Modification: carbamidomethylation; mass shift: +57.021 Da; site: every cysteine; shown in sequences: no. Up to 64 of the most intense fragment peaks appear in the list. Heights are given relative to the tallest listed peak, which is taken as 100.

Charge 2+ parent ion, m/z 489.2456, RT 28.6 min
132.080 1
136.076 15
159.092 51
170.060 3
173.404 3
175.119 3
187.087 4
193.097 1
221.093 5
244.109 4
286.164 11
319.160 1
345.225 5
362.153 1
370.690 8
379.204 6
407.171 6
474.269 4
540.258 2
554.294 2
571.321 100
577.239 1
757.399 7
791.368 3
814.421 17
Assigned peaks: 175.119: y_1, 345.225: y_3, 474.269: y_4, 571.321: y_5, 286.164: y_5(2+), 757.399: y_6, 379.204: y_6(2+), 814.421: y_7, 221.093: b_2, 407.171: b_3, 554.294: y_5-NH3, 370.690: y_6-NH3(2+), 193.097: a_2, 244.109: internal GW, 136.076: imm. Y, 159.092: imm. W
Putative peptide: YGWPEAVR, 99%
PTMs: none | Chemical formula: C46H64N12O12 | Monoisotopic mass: 976.4767 Da | Error: -0.0 ppm | Intensity explained: 93% | Backbone bonds with an ion: 6 of 7 | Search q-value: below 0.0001 | Taxon: Ferrimicrobium acidiphilum | Observed mass: 976.477 Da

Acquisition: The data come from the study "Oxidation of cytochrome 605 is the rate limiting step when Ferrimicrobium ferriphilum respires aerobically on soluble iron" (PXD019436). Organism: Ferrimicrobium acidiphilum DSM 19497. Conditions of this sample: strain: DSM 19497; material: cells. The digesting enzyme was trypsin. Note that the data were acquired on Orbitrap Fusion with HCD fragmentation.